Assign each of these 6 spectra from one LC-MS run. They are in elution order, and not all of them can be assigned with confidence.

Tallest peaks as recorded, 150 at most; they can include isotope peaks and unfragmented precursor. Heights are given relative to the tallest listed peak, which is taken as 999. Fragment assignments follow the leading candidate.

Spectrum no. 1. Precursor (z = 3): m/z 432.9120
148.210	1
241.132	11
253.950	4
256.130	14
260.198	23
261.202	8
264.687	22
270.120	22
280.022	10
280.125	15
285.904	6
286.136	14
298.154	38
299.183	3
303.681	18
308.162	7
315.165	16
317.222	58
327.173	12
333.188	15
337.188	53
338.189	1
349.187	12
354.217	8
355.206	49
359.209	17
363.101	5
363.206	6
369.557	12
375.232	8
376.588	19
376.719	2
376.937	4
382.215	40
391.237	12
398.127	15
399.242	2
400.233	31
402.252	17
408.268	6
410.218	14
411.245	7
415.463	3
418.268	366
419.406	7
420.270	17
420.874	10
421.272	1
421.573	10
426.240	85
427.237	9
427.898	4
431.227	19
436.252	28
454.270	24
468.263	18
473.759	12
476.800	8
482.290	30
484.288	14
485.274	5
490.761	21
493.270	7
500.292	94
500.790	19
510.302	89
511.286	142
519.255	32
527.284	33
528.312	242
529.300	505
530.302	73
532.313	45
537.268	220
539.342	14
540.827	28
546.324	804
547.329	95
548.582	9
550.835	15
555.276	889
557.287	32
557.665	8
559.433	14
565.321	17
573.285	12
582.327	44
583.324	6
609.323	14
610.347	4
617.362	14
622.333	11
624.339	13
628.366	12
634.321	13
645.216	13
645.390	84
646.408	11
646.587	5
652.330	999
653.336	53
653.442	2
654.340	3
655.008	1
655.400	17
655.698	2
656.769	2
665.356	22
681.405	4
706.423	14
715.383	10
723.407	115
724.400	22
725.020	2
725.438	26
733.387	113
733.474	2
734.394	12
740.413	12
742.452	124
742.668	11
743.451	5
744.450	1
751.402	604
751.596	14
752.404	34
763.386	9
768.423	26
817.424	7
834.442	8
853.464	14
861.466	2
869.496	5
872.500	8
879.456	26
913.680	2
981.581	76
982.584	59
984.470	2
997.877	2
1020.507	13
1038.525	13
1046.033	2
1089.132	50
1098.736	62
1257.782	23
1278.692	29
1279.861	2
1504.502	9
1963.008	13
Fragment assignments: nothing assigned
ID: no reliable match

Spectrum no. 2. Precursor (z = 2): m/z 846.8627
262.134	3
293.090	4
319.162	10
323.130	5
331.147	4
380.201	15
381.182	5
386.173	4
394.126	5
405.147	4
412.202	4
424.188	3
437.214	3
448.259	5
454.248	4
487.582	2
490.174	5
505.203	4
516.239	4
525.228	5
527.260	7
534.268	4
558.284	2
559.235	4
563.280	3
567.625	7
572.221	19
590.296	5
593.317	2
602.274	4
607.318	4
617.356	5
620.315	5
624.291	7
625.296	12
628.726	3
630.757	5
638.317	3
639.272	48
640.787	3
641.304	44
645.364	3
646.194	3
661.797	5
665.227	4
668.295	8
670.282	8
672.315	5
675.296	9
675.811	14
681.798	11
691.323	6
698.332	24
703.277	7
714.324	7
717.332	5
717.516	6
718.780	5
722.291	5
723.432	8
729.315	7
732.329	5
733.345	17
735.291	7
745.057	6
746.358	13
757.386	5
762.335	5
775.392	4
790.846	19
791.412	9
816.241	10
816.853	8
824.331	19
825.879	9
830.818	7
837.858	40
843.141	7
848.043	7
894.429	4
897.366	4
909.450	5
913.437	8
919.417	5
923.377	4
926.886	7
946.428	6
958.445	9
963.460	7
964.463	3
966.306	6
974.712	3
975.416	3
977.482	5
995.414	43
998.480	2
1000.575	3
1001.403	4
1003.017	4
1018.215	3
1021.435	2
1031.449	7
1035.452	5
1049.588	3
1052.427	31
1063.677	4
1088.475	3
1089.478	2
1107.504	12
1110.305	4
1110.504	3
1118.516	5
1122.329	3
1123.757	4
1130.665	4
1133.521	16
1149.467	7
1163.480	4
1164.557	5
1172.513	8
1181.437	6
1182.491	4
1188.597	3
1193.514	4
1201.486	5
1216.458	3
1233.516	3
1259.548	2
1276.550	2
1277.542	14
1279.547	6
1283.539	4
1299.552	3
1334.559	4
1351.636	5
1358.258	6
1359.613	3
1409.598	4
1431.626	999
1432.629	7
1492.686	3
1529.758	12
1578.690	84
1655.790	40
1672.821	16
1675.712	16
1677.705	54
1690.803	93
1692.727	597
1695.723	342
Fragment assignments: 412.202 y5, 572.221 y6, 735.291 y7, 995.414 y9, 1052.427 y10, 1277.542 y12, 639.272 y12²⁺, 1334.559 y13, 1431.626 y14, 1578.690 y15, 641.304 b7, 698.332 b8, 958.445 b10, 1409.598 b14, 1163.480 y11-NH3, 630.757 y12-NH3²⁺, 624.291 b7-NH3, 837.858 prec-H2O²⁺, 1692.727 prec, 424.188 int PYY, 437.214 int PGPQG, 534.268 int PGPQGP, 1432.629 y14 isotope
ID: GGFPGPQGPYYC(cam)GAGAH (confidence 0.90)
Error: -2.5 ppm | Share of listed intensity explained: 62%

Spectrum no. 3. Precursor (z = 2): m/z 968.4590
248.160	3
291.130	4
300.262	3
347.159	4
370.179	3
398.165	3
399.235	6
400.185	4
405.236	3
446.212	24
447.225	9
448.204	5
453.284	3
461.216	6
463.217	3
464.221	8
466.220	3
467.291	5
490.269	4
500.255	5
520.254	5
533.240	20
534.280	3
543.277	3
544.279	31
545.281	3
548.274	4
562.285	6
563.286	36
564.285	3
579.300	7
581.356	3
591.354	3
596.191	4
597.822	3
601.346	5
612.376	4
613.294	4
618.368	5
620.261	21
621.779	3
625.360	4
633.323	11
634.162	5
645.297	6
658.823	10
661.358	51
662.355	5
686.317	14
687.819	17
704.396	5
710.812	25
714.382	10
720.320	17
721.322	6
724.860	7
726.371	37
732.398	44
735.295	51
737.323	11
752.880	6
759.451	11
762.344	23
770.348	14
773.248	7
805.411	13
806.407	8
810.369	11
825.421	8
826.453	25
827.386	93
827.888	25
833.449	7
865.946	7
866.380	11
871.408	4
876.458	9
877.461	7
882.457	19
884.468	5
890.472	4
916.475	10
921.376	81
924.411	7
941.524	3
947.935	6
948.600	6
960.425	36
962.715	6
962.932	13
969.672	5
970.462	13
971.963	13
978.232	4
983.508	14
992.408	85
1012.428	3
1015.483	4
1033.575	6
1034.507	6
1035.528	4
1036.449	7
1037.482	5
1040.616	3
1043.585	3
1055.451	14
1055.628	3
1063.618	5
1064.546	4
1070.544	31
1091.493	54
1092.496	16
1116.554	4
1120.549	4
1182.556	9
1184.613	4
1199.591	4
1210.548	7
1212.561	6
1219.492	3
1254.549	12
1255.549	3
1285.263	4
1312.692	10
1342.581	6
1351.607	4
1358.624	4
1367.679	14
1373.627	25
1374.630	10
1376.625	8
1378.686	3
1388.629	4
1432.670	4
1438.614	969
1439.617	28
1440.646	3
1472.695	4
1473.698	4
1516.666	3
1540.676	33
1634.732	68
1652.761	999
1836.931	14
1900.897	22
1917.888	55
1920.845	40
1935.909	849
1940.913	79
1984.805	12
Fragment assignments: 579.300 y5, 726.371 y6, 882.457 y8, 983.508 y9, 1070.544 y10, 1199.591 y11, 1373.627 y12, 1472.695 y13, 464.221 b5, 563.286 b6, 737.323 b7, 866.380 b8, 1210.548 b12, 562.285 y5-NH3, 1182.556 y11-NH3, 924.411 y17-NH3²⁺, 446.212 b5-H2O, 1036.449 b10-H2O, 1440.646 b14-H2O, 1935.909 prec, 564.285 b6 isotope, 1374.630 y12 isotope, 1473.698 y13 isotope
ID: AGATYVC(pam)ESTGVFTTTEK (confidence 0.40); or something else (confidence 0.60)

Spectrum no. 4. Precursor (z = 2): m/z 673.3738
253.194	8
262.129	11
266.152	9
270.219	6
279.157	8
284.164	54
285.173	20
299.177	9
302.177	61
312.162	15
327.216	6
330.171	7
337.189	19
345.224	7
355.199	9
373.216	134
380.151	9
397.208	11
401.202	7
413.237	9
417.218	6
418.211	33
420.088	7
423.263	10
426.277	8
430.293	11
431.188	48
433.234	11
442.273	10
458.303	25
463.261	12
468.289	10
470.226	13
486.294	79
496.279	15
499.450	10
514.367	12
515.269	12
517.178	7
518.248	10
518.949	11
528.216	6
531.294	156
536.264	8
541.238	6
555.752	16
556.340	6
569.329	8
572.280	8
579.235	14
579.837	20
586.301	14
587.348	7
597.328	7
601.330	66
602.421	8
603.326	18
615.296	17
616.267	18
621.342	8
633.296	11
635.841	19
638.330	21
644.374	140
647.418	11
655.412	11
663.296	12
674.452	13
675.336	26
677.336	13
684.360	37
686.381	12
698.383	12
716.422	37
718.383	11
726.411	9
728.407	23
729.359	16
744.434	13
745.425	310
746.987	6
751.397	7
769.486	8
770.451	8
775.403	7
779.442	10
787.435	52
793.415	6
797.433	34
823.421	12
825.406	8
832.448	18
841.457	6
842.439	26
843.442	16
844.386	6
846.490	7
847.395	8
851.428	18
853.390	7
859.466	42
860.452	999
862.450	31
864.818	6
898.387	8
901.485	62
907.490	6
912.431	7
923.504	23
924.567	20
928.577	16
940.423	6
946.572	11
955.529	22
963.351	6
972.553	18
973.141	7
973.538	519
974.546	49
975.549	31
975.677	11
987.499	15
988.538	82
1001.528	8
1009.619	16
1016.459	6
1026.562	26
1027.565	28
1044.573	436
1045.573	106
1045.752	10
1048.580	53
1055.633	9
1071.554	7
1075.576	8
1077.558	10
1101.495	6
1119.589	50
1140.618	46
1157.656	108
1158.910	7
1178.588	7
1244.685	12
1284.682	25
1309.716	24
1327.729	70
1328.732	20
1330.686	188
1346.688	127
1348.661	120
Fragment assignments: 418.211 y3, 531.294 y4, 644.374 y5, 745.425 y6, 373.216 y6²⁺, 860.452 y7, 973.538 y8, 1044.573 y9, 1157.656 y10, 1244.685 y11, 302.177 b3, 486.294 b5, 601.330 b6, 728.407 y6-NH3, 842.439 y7-H2O, 955.529 y8-H2O, 1026.562 y9-H2O, 1027.565 y9-NH3, 1140.618 y10-NH3, 284.164 b3-H2O, 355.199 b4-H2O, 468.289 b5-H2O, 684.360 b7-H2O, 797.433 b8-H2O, 458.303 a5, 843.442 y7-H2O isotope, 974.546 y8 isotope, 975.549 y8 2nd isotope, 1045.573 y9 isotope
ID: TSIAIDTIINQ(deam)R (confidence 0.60); or TSIAIDTIIN(deam)QR (confidence 0.40)

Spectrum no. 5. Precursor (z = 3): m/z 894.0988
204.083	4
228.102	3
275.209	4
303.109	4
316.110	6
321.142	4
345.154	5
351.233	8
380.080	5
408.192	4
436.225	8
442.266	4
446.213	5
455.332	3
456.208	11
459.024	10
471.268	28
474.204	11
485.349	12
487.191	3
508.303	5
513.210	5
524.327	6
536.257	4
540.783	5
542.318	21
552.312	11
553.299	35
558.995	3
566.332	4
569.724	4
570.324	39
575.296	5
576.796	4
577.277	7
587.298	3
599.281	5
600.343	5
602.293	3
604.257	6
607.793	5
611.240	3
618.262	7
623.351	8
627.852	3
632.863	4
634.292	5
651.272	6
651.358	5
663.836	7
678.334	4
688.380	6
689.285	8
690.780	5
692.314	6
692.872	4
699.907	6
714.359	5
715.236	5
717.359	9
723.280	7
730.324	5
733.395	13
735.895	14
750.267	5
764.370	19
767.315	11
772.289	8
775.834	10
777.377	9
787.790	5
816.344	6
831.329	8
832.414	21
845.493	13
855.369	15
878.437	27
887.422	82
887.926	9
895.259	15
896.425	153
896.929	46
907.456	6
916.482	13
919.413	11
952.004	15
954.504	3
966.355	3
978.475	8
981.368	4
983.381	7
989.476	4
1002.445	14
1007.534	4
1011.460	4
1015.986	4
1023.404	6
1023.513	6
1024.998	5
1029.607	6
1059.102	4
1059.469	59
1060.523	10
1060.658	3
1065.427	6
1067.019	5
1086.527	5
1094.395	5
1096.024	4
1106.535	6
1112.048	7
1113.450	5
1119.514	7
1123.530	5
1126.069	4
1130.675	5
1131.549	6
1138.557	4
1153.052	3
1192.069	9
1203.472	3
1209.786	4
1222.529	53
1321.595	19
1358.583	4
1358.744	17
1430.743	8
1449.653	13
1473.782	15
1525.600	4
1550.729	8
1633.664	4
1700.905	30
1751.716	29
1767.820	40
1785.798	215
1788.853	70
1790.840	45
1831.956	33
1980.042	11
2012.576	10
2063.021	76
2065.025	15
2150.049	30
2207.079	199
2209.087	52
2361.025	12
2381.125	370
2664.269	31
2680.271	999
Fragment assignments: 275.209 y2, 485.349 y4, 845.493 y7, 1029.607 y9, 1130.675 y10, 1358.744 y13, 1473.782 y14, 1700.905 y16, 1831.956 y17, 916.482 y17²⁺, 952.004 y18²⁺, 2063.021 y19, 2150.049 y20, 2207.079 y21, 2381.125 y22, 474.204 b4, 618.262 b6, 1023.513 y19-NH3²⁺, 1067.019 y20-NH3²⁺, 513.210 b5-H2O, 831.329 b8-H2O, 1633.664 b16-H2O, 446.213 a4, 2680.271 prec
ID: EGIC(pam)GSC(cam)AMNIDGGNTLAC(cam)LSPIKK (confidence 0.40); or something else (confidence 0.60)

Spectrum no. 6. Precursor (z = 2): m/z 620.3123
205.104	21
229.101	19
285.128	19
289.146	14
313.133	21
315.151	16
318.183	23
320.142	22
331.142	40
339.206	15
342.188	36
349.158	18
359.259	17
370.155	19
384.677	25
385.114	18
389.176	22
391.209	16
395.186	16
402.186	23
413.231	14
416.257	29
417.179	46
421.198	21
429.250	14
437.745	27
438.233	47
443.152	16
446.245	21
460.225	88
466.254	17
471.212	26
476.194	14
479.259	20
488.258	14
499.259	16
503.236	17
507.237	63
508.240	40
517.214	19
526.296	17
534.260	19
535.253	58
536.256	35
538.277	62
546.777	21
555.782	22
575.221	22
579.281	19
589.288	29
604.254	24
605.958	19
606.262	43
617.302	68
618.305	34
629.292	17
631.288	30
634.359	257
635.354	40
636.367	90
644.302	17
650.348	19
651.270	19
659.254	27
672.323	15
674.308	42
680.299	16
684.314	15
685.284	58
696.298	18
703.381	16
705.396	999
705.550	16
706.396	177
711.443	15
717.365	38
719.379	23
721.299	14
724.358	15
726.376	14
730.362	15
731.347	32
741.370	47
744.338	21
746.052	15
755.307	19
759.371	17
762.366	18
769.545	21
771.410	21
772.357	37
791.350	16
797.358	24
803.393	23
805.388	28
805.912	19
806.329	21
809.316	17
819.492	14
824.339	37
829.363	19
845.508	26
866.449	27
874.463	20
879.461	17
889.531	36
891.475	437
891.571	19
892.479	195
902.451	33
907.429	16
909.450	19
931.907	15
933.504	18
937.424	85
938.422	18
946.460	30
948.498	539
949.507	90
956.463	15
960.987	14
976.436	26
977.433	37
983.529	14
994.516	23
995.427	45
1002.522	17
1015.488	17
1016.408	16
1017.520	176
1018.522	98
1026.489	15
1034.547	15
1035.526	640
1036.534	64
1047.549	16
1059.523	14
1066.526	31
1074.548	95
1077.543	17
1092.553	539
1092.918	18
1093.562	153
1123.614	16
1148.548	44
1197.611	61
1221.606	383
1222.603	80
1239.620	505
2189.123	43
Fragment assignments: 634.359 y5, 705.396 y6, 891.475 y7, 446.245 y7²⁺, 948.498 y8, 1035.526 y9, 1092.553 y10, 546.777 y10²⁺, 824.339 b7, 937.424 b8, 1017.520 y9-H2O, 1074.548 y10-H2O, 331.142 b4-H2O, 806.329 b7-H2O, 976.436 b9-H2O, 1239.620 prec, 476.194 int WAW(diox), 706.396 y6 isotope, 892.479 y7 isotope, 938.422 b8 isotope, 949.507 y8 isotope, 1018.522 y9-H2O isotope, 1036.534 y9 isotope, 1093.562 y10 isotope
ID: FGSGWAW(diox)LGVK (confidence 0.90)
Error: +1.3 ppm | Share of listed intensity explained: 59%

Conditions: The sample analysed here came from Phytophthora nicotianae. Conditions of this sample: material: zoospore flagella membrane fraction; time: zoospore stage; medium: V8 liquid medium, then 2% water agar for 7 days, zoospores released in water; extract: membrane-enriched (Mem-PER), SDS-PAGE gel band in-gel tryptic digest. Proteins were cut into peptides with trypsin. MS instrument: timsTOF Pro.